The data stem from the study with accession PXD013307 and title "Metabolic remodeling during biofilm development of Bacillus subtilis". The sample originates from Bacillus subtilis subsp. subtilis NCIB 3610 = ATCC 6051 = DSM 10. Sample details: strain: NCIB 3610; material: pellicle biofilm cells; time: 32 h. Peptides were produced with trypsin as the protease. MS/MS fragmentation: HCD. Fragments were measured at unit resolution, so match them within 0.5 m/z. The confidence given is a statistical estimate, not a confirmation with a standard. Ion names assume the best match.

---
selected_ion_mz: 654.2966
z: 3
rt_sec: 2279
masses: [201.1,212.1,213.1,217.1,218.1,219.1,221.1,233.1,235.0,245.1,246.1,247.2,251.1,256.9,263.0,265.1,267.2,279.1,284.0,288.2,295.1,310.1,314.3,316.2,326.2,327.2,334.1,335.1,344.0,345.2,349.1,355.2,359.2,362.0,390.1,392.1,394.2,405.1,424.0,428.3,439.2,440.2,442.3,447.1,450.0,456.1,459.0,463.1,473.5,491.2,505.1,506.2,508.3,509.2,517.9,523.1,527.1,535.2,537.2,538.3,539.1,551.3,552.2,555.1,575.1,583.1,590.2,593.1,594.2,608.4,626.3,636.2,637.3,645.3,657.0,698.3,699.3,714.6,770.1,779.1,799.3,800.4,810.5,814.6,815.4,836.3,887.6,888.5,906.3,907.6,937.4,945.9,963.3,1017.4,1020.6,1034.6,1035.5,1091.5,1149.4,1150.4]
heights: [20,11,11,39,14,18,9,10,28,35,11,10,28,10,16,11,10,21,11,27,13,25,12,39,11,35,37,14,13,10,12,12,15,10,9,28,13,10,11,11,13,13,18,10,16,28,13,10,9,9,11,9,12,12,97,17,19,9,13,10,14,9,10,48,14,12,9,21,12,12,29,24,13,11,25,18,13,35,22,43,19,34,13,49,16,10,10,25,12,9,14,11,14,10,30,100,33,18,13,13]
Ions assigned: y2 at 310.1, b3 at 334.1, b4 at 405.1, y8++ at 517.9, y10++ at 657.0, y11++ at 714.6, y12++ at 779.1, y13++ at 814.6, y6 at 836.3, y7 at 937.4, y8 at 1034.6, y8 13C at 1035.5, y9 at 1149.4
Peptide: ADFAEDYDPTSRPWYK, probability 99%
Calculated monoisotopic mass: 1959.8639 Da
Precursor error: +2.1 ppm
Intensity explained: 26%
Source protein: Methyl-accepting chemotaxis protein McpC (mcpC, P54576)
Protein positions: 122-137
Taxon: Bacillus subtilis
Neutral mass: 1959.868 Da
Residues whose order the peaks leave open: A1-F3, S11-W14, Y15-K16